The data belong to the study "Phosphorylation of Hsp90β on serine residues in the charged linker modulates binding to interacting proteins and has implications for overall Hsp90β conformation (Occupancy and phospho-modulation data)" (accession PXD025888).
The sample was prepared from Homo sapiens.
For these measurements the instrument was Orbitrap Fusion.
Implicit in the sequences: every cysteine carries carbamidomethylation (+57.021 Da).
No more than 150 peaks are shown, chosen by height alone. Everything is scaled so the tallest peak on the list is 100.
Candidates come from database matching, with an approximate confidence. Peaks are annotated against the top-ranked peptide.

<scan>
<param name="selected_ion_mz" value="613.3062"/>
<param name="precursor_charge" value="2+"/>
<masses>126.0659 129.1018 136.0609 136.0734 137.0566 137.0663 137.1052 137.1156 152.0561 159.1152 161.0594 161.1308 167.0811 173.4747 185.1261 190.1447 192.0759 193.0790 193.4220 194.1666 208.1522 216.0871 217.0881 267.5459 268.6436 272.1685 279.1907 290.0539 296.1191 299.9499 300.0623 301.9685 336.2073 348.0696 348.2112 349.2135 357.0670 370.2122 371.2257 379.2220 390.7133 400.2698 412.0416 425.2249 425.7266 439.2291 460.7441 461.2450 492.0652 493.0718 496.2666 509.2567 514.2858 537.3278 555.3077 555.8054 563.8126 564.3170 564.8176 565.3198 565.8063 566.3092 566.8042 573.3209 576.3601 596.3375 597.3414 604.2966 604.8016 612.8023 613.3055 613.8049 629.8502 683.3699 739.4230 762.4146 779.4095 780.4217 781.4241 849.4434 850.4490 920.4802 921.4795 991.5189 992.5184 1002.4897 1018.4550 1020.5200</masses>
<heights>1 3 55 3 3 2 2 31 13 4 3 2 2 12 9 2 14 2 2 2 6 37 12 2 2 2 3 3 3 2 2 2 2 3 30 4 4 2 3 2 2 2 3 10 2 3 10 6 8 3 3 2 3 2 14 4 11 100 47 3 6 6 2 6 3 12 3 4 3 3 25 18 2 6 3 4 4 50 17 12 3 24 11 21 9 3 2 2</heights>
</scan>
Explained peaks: 185.1261 [y(1)] | 190.1447 [b(2)-H2O] | 208.1522 [b(2)] | 279.1907 [b(3)] | 348.2112 [b(4)-H3PO4] | 349.2135 [b(4)-H3PO4 isotope] | 371.2257 [y(3)] | 390.7133 [y(7)^2] | 425.2249 [y(8)-H3PO4^2] | 425.7266 [y(8)-H3PO4^2 isotope] | 460.7441 [y(9)-H3PO4^2] | 461.2450 [y(9)-H3PO4^2 isotope] | 496.2666 [y(10)-H3PO4^2] | 564.3170 [p-H3PO4^2] | 564.8176 [p-H3PO4^2 isotope] | 565.3198 [p-H3PO4^2 2nd isotope] | 596.3375 [y(5)] | 597.3414 [y(5) isotope] | 604.2966 [p-H2O^2] | 604.8016 [p-H2O^2 isotope] | 613.3055 [p^2] | 613.8049 [p^2 isotope] | 683.3699 [y(6)] | 762.4146 [y(7)-H2O] | 780.4217 [y(7)] | 781.4241 [y(7) isotope] | 849.4434 [y(8)-H3PO4] | 850.4490 [y(8)-H3PO4 isotope] | 920.4802 [y(9)-H3PO4] | 921.4795 [y(9)-H3PO4 isotope] | 991.5189 [y(10)-H3PO4] | 992.5184 [y(10)-H3PO4 isotope] | 1018.4550 [y(9)]
Candidates:
1. K[Label:13C(6)15N(2)]AAS[Phospho]PSPQSVR[Label:13C(6)15N(4)] (confidence 99%)
Precursor mass error: -0.3 ppm
Matched intensity: 58%
Protein match: Serine/arginine repetitive matrix protein 1 (SRRM1, Q8IYB3)
Residues: 735-745
Measured neutral mass: 1224.598 Da